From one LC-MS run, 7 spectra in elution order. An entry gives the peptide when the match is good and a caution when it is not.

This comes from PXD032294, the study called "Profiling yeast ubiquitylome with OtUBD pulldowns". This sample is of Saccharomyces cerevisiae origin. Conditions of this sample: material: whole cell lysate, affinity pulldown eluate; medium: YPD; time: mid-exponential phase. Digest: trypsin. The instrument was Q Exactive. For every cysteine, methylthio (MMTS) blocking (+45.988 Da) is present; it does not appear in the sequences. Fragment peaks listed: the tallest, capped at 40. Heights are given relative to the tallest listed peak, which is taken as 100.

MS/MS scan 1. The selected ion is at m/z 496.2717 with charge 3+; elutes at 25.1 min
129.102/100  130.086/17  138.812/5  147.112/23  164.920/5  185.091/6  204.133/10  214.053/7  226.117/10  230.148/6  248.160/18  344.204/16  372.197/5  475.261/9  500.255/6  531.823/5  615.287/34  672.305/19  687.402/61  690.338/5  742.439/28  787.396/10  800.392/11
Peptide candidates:
1. RSQQDGKPQITTK	99%
Intensity explained: 78%
Observed mass: 1485.793 Da
Fragment matches: 129.10 = y1-H2O, 130.09 = y1-NH3, 147.11 = y1, 226.12 = internal PQ, 230.15 = y2-H2O, 248.16 = y2, 344.20 = y6^2+, 372.20 = b3, 500.26 = b4, 615.29 = b5, 672.31 = b6, 687.40 = y6, 800.39 = b7

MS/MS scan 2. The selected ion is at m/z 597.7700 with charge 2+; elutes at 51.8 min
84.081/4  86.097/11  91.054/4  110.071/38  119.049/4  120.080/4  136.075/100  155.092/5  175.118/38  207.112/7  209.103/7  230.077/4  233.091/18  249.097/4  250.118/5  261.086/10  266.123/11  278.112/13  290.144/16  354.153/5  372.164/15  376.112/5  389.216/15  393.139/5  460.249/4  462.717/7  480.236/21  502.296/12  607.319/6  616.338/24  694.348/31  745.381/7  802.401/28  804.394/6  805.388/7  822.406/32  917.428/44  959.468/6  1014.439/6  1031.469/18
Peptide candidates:
1. YNDGENLVDR	99%
Intensity explained: 59%
Observed mass: 1193.525 Da
Fragment matches: 86.10 = L/I immonium, 136.08 = Y immonium, 175.12 = y1, 230.08 = internal ND, 250.12 = a2, 261.09 = b2-NH3, 278.11 = b2, 290.14 = y2, 376.11 = b3-NH3, 389.22 = y3, 393.14 = b3, 502.30 = y4, 616.34 = y5, 745.38 = y6, 802.40 = y7, 917.43 = y8, 1014.44 = y9-NH3, 1031.47 = y9

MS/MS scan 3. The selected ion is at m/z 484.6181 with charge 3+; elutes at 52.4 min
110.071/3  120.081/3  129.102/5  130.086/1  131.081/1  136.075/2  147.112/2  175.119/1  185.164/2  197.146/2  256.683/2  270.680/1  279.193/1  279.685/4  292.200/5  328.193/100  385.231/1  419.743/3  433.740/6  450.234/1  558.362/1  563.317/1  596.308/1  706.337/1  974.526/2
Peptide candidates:
1. VLHKPTNVIMATK	90%
Intensity explained: 11%
Observed mass: 1450.832 Da
Fragment matches: 110.07 = H immonium, 129.10 = y1-H2O, 130.09 = y1-NH3, 147.11 = y1, 185.16 = a2, 450.23 = y4, 563.32 = y5, 974.53 = y9

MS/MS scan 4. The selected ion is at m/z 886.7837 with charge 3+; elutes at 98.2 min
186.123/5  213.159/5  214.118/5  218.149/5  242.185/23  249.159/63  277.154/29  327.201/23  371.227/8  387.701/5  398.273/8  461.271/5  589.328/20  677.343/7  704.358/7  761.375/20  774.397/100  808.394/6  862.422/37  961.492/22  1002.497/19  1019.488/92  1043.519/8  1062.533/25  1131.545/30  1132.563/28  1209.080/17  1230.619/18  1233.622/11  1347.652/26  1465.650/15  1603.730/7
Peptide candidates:
1. LKEETEAELKEQVEDIPSEGSVAK	90%
Intensity explained: 35%
Observed mass: 2657.329 Da
Fragment matches: 218.15 = y2, 242.19 = b2, 371.23 = b3, 387.70 = y8^2+, 461.27 = y5, 677.34 = y7, 774.40 = y8, 1002.50 = y10, 1043.52 = b9, 1131.55 = y11, 1209.08 = y22^2+, 1230.62 = y12

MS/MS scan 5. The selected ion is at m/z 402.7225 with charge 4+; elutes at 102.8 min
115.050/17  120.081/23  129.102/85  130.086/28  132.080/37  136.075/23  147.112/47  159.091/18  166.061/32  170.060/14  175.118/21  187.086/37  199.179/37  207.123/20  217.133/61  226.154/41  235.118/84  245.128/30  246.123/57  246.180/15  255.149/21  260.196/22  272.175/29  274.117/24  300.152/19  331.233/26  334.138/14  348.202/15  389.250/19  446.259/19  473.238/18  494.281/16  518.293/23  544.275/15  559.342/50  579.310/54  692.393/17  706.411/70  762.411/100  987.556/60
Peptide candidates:
1. SWLPHPKPFETLR	99%
Intensity explained: 28%
Observed mass: 1606.861 Da
Fragment matches: 120.08 = F immonium, 159.09 = W immonium, 175.12 = y1, 246.12 = a2, 274.12 = b2, 348.20 = internal LPH, 389.25 = y3, 494.28 = y8^2+, 518.29 = y4, 762.41 = y6, 987.56 = y8

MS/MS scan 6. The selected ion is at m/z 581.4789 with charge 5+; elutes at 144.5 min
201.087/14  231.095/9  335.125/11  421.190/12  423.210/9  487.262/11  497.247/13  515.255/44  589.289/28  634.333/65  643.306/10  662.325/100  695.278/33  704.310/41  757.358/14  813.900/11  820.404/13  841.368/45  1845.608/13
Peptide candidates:
1. RAEASFWTAEEIDLSKDIHDWNNR	60%
2. another sequence or form	40%
Observed mass: 2902.358 Da
Fragment matches: 201.09 = internal AE, 421.19 = y6^2+, 487.26 = a5, 497.25 = b5-H2O, 515.26 = b5, 589.29 = y4, 634.33 = a6, 662.33 = b6, 704.31 = y5, 841.37 = y6

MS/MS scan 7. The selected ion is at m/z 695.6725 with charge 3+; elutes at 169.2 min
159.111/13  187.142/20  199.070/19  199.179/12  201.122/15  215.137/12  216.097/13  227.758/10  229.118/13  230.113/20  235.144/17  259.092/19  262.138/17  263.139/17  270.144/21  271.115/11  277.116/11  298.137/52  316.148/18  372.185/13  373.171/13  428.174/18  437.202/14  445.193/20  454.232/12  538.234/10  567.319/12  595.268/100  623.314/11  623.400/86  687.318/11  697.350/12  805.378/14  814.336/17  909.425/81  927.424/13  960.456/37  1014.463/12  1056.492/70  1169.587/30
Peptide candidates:
1. [Acetyl]-SSVEELTQLFSQVGFEDK	90%
Intensity explained: 60%
Observed mass: 2083.996 Da
Fragment matches: 187.14 = internal LT-CO, 199.07 = b2-H2O, 201.12 = internal VE-CO, 215.14 = internal LT, 216.10 = internal SQ, 229.12 = internal VE, 230.11 = internal TQ, 259.09 = internal EE, 262.14 = y2, 277.12 = internal FE, 298.14 = y5^2+, 316.15 = b3, 372.19 = internal SQVG, 373.17 = y3-H2O, 445.19 = b4, 595.27 = y5, 687.32 = b6, 909.43 = y8, 1056.49 = y9, 1169.59 = y10